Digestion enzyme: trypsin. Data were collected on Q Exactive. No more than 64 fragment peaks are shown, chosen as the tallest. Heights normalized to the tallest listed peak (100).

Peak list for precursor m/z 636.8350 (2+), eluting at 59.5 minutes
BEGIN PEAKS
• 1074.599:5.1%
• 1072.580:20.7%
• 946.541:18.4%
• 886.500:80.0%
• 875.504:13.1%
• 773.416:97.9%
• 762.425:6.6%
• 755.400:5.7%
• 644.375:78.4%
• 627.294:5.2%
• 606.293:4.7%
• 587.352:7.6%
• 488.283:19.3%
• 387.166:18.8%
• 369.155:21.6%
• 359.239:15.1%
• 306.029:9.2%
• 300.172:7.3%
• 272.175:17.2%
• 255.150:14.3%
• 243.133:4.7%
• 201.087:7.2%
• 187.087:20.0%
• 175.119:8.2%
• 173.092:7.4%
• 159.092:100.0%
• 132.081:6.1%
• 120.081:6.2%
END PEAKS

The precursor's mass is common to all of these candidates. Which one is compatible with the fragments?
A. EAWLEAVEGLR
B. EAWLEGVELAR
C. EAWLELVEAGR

B, which is EAWLEGVELAR. For the b and y ions, the match counts are 7 for A, 10 for B and 7 for C.

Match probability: 0.99
Fragment ions: 159.09 imm(W), 173.09 a2, 175.12 y1, 201.09 b2, 243.13 LE internal, 272.18 WL-CO internal, 300.17 WL internal, 359.24 y3, 369.16 b3-H2O, 387.17 b3, 488.28 y4, 587.35 y5, 644.38 y6, 755.40 y7-H2O, 773.42 y7, 886.50 y8, 1072.58 y9